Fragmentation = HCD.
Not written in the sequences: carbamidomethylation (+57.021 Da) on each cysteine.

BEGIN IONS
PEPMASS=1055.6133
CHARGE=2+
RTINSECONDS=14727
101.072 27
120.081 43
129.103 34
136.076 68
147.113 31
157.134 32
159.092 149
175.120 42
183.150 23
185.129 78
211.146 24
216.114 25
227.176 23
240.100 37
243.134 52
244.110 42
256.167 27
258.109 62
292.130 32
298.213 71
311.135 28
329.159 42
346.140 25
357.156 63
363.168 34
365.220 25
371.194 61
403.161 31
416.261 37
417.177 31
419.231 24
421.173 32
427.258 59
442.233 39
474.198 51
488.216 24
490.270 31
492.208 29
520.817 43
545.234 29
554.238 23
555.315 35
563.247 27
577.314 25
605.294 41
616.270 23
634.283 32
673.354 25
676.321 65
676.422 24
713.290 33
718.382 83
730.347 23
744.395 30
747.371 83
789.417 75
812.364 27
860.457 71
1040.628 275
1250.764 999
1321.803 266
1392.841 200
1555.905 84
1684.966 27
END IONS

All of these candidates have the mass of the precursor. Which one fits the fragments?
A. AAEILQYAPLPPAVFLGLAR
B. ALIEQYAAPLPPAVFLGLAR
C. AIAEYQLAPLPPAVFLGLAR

ALIEQYAAPLPPAVFLGLAR, choice B. A count of matched b and y ions gives 9 for A, 16 for B and 12 for C.

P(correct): 99%
Assigned peaks: [(175.120, "y1"), (416.261, "y4"), (676.422, "y6"), (1040.628, "y10"), (520.817, "y10++"), (1250.764, "y12"), (1321.803, "y13"), (1392.841, "y14"), (1555.905, "y15"), (185.129, "b2"), (298.213, "b3"), (427.258, "b4"), (555.315, "b5"), (718.382, "b6"), (789.417, "b7"), (860.457, "b8"), (157.134, "a2"), (183.150, "internal PL-CO"), (211.146, "internal PL"), (227.176, "internal LI"), (240.100, "internal EQ-H2O"), (243.134, "internal IE"), (258.109, "internal EQ"), (292.130, "internal QY"), (363.168, "internal QYA"), (365.220, "internal PPAV"), (371.194, "internal IEQ"), (403.161, "internal EQY-H2O"), (421.173, "internal EQY"), (492.208, "internal EQYA"), (101.072, "immonium Q"), (120.081, "immonium F"), (136.076, "immonium Y")]